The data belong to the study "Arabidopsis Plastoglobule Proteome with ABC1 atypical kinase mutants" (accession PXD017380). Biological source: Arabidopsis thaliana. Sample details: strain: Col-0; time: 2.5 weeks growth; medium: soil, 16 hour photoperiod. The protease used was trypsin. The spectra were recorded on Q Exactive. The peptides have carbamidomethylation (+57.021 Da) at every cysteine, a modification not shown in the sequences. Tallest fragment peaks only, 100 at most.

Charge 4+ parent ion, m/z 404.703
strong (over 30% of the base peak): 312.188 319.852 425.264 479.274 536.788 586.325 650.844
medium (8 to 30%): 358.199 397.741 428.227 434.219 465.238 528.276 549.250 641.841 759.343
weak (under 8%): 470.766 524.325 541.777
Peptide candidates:
1. EGEEVDYRNVLHR - confident, 99%
Modifications: none | Matched intensity: 81% | Cleavages seen: 7 of 12 | Order not shown by the fragments: E1-E3, R8-N9, L11-R13
Fragment assignments: 425.264 y_3, 524.325 y_4, 397.741 y_6++, 479.274 y_7++, 319.852 y_7+++, 536.788 y_8++, 358.199 y_8+++, 586.325 y_9++, 650.844 y_10++, 470.766 y_7-NH3++, 528.276 y_8-NH3++, 641.841 y_10-H2O++, 434.219 int. YRN